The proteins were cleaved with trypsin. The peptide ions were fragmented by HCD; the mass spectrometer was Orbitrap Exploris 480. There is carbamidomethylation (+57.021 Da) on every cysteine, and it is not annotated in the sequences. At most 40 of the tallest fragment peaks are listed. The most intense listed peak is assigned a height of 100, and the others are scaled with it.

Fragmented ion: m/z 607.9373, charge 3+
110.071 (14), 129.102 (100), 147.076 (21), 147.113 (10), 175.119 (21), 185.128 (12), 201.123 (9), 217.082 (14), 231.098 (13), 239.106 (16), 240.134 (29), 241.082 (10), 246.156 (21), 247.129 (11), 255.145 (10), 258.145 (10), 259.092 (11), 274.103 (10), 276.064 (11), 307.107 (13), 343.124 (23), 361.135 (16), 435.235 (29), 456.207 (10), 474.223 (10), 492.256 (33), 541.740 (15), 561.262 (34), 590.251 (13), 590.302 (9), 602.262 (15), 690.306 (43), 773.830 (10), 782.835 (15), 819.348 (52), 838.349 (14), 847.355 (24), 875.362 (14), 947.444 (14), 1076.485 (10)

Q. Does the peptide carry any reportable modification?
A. No, none to report.

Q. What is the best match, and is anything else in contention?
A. KEEETEEKEEGEEAR (near certain, 99%)

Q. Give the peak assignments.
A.
* 175.119 = y1 +R
* 246.156 = y2 +A
* 561.262 = y5 +GEE
* 690.306 = y6 +E
* 819.348 = y7 +E
* 947.444 = y8 +K
* 474.223 = y8++
* 1076.485 = y9 +E
* 782.835 = y13++
* 847.355 = y14++ +E
* 258.145 = b2 +KE
* 875.362 = b7
* 773.830 = y13-H2O++
* 838.349 = y14-H2O++
* 240.134 = b2-H2O
* 602.262 = parent-NH3+++
* 231.098 = int. ET
* 241.082 = int. EE-H2O
* 259.092 = int. EE

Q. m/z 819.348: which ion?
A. Peak at m/z 819.348, assigned y7: the last 7 residues (EEGEEAR), charge 1+.